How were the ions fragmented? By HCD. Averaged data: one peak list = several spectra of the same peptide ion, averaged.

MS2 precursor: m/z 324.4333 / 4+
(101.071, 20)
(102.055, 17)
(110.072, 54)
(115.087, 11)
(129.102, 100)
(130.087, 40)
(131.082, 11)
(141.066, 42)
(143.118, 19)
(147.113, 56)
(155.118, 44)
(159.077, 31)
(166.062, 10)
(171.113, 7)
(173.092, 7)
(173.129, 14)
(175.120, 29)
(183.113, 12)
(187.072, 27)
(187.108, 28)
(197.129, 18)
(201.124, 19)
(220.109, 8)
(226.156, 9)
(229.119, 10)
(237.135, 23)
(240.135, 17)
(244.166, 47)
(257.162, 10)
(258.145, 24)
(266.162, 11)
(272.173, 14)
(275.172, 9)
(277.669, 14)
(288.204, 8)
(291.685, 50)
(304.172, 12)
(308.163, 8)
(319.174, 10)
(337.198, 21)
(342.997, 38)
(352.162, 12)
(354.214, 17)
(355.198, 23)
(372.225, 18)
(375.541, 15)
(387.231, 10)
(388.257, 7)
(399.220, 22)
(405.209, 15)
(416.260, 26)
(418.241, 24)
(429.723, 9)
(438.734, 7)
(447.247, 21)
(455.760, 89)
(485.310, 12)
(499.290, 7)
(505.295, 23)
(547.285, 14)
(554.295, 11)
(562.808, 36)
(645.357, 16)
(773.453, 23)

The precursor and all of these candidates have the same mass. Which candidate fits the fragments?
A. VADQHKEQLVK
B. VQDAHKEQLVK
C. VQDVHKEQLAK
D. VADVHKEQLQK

Choice D, VADVHKEQLQK.

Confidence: 99%
Annotation: imm(Q) at 101.07, imm(E) at 102.06, imm(H) at 110.07, y1-18 at 129.10, y1-17 at 130.09, a2 at 143.12, y1 at 147.11, b2 at 171.11, y2-18 at 257.16, a3 at 258.15, y2 at 275.17, y7(3+) at 304.17, y8(3+) at 337.20, internal-DVH at 352.16, y9(3+) at 375.54, y6(2+) at 387.23, y3 at 388.26, y10(3+) at 399.22, y7-17(2+) at 447.25, y7(2+) at 455.76, y4-17 at 499.29, y8(2+) at 505.30, y9-17(2+) at 554.30, y9(2+) at 562.81, y5 at 645.36, y6 at 773.45